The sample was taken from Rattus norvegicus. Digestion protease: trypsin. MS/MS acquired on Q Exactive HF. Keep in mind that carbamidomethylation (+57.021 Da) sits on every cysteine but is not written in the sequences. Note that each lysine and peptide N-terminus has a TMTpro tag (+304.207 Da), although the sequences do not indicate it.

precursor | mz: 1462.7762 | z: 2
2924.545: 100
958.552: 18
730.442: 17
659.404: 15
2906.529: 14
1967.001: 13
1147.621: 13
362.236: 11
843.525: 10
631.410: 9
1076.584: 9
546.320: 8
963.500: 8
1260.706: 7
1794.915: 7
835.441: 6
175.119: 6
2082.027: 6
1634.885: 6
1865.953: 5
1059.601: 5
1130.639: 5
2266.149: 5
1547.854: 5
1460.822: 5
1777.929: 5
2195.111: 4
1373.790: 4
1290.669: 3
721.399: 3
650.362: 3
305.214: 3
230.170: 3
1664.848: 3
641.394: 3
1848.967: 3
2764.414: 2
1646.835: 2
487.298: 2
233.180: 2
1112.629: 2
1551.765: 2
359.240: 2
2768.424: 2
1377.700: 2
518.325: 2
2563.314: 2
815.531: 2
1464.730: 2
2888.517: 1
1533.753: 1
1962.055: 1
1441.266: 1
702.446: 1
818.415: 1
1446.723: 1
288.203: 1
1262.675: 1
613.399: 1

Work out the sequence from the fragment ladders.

Converting the precursor at m/z 1462.7762 (2+) to neutral mass gives 2923.538 Da.

y series, read from the C-terminus, beginning at water plus a proton (19.018):
y1 175.119: +156.101 = R
y2 288.203: +113.084 = L/I
y3 359.240: +71.037 = A
y4 487.298: +128.058 = Q
y5 650.362: +163.064 = Y
y6 721.399: +71.037 = A
y7 835.441: +114.042 = N
y8 963.500: +128.059 = Q
y9 1076.584: +113.084 = L/I
y10 1147.621: +71.037 = A
y11 1260.706: +113.085 = L/I
y12 1373.790: +113.084 = L/I
y13 1460.822: +87.032 = S
y14 1547.854: +87.032 = S
y15 1634.885: +87.031 = S
y16 1794.915: +160.030 = C(+57.02)
y17 1865.953: +71.038 = A
y18 1967.001: +101.048 = T
y19 2082.027: +115.026 = D
y20 2195.111: +113.084 = L/I
y21 2266.149: +71.038 = A
y(n) 2563.314: +297.165 = an open gap
From: last y ion; to: whole peptide (MH+); difference: 361.23 = G with the terminal +304.21

Start at 1.007 (a proton) and follow the b series from the N-terminus:
b1 362.236: +361.229 = G with the terminal +304.21
b3 546.320: +184.084 = a gap that may be P + S (this step gives no order)
b4 659.404: +113.084 = L/I
b5 730.442: +71.038 = A
b6 843.525: +113.083 = L/I
b7 958.552: +115.027 = D
b8 1059.601: +101.049 = T
b9 1130.639: +71.038 = A
b10 1290.669: +160.030 = C(+57.02)
b11 1377.700: +87.031 = S
b12 1464.730: +87.030 = S
b13 1551.765: +87.035 = S
b14 1664.848: +113.083 = L/I
b15 1777.929: +113.081 = L/I
b16 1848.967: +71.038 = A
b17 1962.055: +113.088 = L/I

So far the sequence reads G[184.084 Da]LALDTACSSSLLALQNAYQALR, with masses in place of the unread parts. L = Leu or Ile.

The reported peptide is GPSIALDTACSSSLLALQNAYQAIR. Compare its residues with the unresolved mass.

The gap of 184.084 is PS, calculated 184.085.
Calculated mass 2923.540 Da; observed 2923.538 Da.

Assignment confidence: 99%
Ion assignments: 2924.545: prec; 958.552: b7; 730.442: b5; 659.404: b4; 1967.001: y18; 1147.621: y10; 362.236: b1; 843.525: b6; 631.410: a4; 1076.584: y9; 546.320: b3; 963.500: y8; 1260.706: y11; 1794.915: y16; 835.441: y7; 175.119: y1; 2082.027: y19; 1634.885: y15; 1865.953: y17; 1059.601: b8; 1130.639: b9; 2266.149: y21; 1547.854: y14; 1460.822: y13; 1777.929: b15; 2195.111: y20; 1373.790: y12; 1290.669: b10; 721.399: y6; 650.362: y5; 305.214: tag ion; 1664.848: b14; 641.394: b4-H2O; 1848.967: b16; 1646.835: b14-H2O; 487.298: y4; 1112.629: b9-H2O; 1551.765: b13; 359.240: y3; 1377.700: b11; 518.325: a3; 2563.314: y24; 815.531: a6; 1464.730: b12; 1533.753: b13-H2O; 1962.055: b17; 702.446: a5; 818.415: y7-NH3; 1446.723: b12-H2O; 288.203: y2; 1262.675: a10